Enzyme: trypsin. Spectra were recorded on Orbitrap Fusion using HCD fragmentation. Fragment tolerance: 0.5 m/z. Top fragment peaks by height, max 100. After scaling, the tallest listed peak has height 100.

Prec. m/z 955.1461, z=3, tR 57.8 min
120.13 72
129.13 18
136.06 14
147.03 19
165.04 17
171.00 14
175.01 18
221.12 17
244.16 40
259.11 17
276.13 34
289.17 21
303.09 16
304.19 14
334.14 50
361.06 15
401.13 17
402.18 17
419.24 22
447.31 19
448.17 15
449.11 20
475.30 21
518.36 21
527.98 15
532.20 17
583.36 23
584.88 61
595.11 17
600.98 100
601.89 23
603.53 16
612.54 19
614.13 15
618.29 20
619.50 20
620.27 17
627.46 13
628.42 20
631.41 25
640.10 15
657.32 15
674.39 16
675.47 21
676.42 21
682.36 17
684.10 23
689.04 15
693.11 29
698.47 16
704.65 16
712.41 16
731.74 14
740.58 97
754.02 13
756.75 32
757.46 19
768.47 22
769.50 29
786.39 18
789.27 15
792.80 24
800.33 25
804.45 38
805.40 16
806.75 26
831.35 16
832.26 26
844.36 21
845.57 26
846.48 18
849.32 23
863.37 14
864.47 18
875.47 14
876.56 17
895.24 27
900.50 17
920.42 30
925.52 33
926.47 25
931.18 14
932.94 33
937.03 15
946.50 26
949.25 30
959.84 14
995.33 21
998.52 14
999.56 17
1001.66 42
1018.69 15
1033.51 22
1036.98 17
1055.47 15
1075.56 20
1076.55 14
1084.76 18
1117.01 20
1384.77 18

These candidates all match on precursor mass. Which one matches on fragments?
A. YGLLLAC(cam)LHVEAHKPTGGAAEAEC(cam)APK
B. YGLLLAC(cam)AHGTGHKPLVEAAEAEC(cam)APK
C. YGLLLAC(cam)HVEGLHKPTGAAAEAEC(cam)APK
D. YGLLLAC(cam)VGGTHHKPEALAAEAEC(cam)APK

B fits best. How many b and y ions does each candidate match? 17 for A, 28 for B, 18 for C and 17 for D.

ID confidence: almost certain
Annotation: 740.58 = b14++; 334.14 = b3; 1001.66 = y19++; 244.16 = y2; 804.45 = y7; 932.94 = y18++; 756.75 = y14++; 949.25 = precursor-H2O+++; 693.11 = y13++; 895.24 = b17++; 946.50 = y9; 631.41 = b6; 419.24 = a4; 676.42 = b13++; 995.33 = b19++; 475.30 = y4; 675.47 = y6; 1117.01 = y21++; 1075.56 = y10; 147.03 = y1; 447.31 = b4; 786.39 = y7-H2O; 129.13 = y1-H2O; 1384.77 = y13; 221.12 = b2; 999.56 = b9; 1036.98 = y20++; 805.40 = y7 isotope; 657.32 = y6-H2O; 136.06 = immonium Y; 1076.55 = y10 isotope; 875.47 = y8